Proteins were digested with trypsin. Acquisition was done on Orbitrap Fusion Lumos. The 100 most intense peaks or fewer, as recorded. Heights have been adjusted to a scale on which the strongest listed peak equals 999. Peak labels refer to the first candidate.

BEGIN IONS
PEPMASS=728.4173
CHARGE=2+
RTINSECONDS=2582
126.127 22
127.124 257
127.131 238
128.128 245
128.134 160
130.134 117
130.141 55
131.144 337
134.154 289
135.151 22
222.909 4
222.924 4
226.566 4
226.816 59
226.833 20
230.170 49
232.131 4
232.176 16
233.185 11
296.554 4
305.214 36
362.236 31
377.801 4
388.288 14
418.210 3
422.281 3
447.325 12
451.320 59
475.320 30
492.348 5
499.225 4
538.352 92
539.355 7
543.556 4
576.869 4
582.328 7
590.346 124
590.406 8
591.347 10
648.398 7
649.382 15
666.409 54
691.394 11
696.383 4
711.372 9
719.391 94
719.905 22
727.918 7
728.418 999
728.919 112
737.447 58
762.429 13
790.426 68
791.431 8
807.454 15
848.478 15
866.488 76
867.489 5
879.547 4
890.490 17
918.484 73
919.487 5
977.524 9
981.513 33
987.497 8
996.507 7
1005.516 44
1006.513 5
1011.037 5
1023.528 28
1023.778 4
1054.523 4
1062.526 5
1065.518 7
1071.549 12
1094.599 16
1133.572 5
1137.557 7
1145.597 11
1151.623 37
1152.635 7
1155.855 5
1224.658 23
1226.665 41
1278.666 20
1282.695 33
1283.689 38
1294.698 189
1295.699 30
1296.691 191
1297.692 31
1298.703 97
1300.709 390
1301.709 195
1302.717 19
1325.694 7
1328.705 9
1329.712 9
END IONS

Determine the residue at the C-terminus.
K, lysine.

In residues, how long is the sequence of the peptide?
Residues: 8.

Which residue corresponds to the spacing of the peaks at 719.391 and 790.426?
They sit 71.035 apart, and that matches alanine (A) (residue mass 71.037).

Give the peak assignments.
prec++ = 728.418; reporter ion = 131.144; reporter ion = 134.154; reporter ion = 127.124; reporter ion = 128.128; reporter ion = 127.131; reporter ion = 128.134; b3+ = 590.346; reporter ion = 130.134; prec++ isotope = 728.919; b4+ = 719.391; y2+ = 538.352; y5+ = 866.488; b6+ = 918.484; b5+ = 790.426; y1+ = 451.320; y4+ = 737.447; reporter ion = 130.141; y3+ = 666.409; b7+ = 1005.516; whole tag = 305.214; y6+ = 981.513; b1+ = 362.236; b2+ = 475.320; reporter ion = 126.127; reporter ion = 135.151; prec-NH3++ = 719.905; a6+ = 890.490; y7+ = 1094.599; y3-NH3+ = 649.382; y5-H2O+ = 848.478; a5+ = 762.429; a2+ = 447.325; a4+ = 691.394; b3+ isotope = 591.347; a7+ = 977.524; b7-H2O+ = 987.497; b5+ isotope = 791.431; y3-H2O+ = 648.398; y2+ isotope = 539.355; b6+ isotope = 919.487; b7+ isotope = 1006.513; y5+ isotope = 867.489

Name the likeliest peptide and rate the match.
(tmtpro)-GLDEAQSK(tmtpro) - 0.99

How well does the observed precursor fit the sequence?
With a calculated m/z of 728.4186, the error comes to -1.8 ppm.

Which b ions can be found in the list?
b1, b2, b3, b4, b5, b6 and b7.

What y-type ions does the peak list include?
y1, y2, y3, y4, y5, y6 and y7.